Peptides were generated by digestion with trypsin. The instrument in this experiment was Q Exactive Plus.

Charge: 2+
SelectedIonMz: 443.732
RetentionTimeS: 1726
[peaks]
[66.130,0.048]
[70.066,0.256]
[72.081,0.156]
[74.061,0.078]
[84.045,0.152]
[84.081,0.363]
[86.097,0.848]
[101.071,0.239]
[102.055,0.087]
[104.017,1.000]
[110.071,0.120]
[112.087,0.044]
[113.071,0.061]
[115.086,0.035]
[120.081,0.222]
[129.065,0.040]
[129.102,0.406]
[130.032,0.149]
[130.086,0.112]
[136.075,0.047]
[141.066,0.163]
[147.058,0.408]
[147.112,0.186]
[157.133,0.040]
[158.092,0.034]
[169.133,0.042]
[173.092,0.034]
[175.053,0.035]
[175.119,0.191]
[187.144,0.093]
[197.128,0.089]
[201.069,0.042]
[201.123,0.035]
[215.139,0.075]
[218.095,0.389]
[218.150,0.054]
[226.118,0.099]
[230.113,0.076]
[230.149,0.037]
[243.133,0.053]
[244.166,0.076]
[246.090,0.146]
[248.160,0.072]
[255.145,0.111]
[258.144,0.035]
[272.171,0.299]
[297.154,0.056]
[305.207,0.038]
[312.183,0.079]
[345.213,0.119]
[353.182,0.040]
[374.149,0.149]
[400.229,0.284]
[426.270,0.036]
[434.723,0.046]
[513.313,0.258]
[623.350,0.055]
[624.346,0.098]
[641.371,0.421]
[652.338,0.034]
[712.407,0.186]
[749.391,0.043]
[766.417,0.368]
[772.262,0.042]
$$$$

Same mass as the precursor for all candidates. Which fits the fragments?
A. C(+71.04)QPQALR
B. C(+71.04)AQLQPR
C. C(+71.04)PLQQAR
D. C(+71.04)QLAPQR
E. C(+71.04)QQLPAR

Option B. Tally of matched b and y ions: 2 for A, 8 for B, 2 for C, 3 for D and 2 for E.

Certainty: high, 90%
Matched peaks: 70.066 imm(P) | 84.045 imm(Q-17) | 86.097 imm(L/I) | 101.071 imm(Q) | 112.087 imm(R-17) | 147.058 a1 | 158.092 y1-17 | 175.119 y1 | 218.095 a2 | 226.118 QP internal | 246.090 b2 | 255.145 y2-17 | 272.171 y2 | 374.149 b3 | 400.229 y3 | 434.723 precursor-18^2 | 513.313 y4 | 624.346 y5-17 | 641.371 y5 | 712.407 y6